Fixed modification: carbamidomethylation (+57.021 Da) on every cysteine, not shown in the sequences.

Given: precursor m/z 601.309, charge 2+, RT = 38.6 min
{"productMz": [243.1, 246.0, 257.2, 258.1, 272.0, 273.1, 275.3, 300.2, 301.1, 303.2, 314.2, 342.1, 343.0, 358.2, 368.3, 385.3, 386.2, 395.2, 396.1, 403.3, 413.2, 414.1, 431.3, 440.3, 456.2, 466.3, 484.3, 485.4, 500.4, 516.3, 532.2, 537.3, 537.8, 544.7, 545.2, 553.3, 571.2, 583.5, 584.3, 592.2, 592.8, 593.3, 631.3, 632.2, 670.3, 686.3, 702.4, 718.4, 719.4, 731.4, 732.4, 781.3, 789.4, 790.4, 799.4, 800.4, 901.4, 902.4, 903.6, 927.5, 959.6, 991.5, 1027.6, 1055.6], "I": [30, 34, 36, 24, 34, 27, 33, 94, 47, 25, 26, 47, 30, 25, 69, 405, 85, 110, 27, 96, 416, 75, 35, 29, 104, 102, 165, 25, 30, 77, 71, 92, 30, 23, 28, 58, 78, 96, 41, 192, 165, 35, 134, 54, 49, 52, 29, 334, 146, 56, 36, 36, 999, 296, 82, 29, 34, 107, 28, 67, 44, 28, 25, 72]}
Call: AGEELAVTQQR (99%)
Elemental formula: C49H84N16O19; Theoretical neutral mass: 1200.6099 Da; Bonds covered: 7 of 10; From protein: WW domain-containing protein (AB1Y20_013587, A0AB34IHW0); Location: 474-484; Taxon: Prymnesium parvum; Stretches of unproven order: A1-G2, E3-L5
Peaks accounted for: y2 (303.2) | y3-H2O (413.2) | y3 (431.3) | b5 (500.4) | y4 (532.2) | y9++ (537.3) | b6-H2O (553.3) | b6 (571.2) | precursor-H2O++ (592.2) | y5 (631.3) | y5 iso1 (632.2) | b7 (670.3) | y6 (702.4) | y8-NH3 (927.5) | b10 (1027.6) | y9-H2O (1055.6)

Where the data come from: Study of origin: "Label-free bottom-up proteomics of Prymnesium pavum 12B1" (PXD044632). Sample source (organism): Prymnesium parvum. Experimental condition: strain: 12B1; material: lyophilized cell pellet; extract: tryptic peptides (urea/SDS lysate). Digested with trypsin. Tandem mass spectra were obtained on Orbitrap Fusion by means of CID fragmentation. Fragment masses are of low resolution, good to about 0.5 m/z.